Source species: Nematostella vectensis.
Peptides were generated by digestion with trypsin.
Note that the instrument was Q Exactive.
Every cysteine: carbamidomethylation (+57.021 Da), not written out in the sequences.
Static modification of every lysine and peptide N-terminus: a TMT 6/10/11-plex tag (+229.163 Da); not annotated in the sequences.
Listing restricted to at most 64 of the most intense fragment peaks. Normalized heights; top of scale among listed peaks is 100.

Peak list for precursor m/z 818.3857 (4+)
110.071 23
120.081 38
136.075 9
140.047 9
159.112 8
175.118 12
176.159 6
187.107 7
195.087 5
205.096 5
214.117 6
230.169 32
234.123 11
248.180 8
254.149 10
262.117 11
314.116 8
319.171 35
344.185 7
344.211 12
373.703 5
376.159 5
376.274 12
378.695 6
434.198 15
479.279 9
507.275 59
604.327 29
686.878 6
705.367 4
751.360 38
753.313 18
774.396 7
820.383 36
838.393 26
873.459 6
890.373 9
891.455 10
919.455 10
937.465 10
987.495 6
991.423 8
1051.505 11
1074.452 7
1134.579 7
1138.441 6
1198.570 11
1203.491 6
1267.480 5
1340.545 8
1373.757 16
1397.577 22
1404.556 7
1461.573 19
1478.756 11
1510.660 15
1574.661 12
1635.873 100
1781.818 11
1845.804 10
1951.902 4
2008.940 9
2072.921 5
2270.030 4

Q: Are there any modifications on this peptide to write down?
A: Yes, list oxidation on M4 and oxidation on M19.

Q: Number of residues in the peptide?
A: It contains 28 residues.

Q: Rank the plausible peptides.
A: NYPM[Oxidation]SVNFGGIGTIIGHEM[Oxidation]THGFDDSGR
Chance of being right: 0.99

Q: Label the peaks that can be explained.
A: Imm-H at 110.07 | Imm-F at 120.08 | Imm-Y at 136.08 | SV-CO internal at 159.11 | y1 at 175.12 | SV internal at 187.11 | GH internal at 195.09 | FG internal at 205.10 | VN internal at 214.12 | whole tag at 230.17 | NF-CO internal at 234.12 | NF internal at 262.12 | y3 at 319.17 | b1 at 344.21 | NFGG internal at 376.16 | y4 at 434.20 | a2 at 479.28 | b2 at 507.28 | b3 at 604.33 | b4 at 751.36 | y7 at 753.31 | b5-CH4SO at 774.40 | b5-H2O at 820.38 | b5 at 838.39 | b6-CH4SO at 873.46 | y8 at 890.37 | b6-H2O at 919.46 | b6 at 937.47 | y9 at 991.42 | b7 at 1051.51 | y10-CH4SO at 1074.45 | b8-CH4SO at 1134.58 | y10 at 1138.44 | b8 at 1198.57 | y11-CH4SO at 1203.49 | y13-CH4SO at 1397.58 | y12 at 1404.56 | y13 at 1461.57 | y14-CH4SO at 1510.66 | y14 at 1574.66 | y17-CH4SO at 1781.82 | y17 at 1845.80 | y20-CH4SO at 2008.94 | y20 at 2072.92

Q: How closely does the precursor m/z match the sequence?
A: Compared with the calculated m/z (818.3841), the error amounts to +2.0 ppm.

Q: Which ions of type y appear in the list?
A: y1, y3, y4, y7, y8, y9, y10, y12, y13, y14, y17 and y20.

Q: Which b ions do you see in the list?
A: b1, b2, b3, b4, b5, b6, b7 and b8.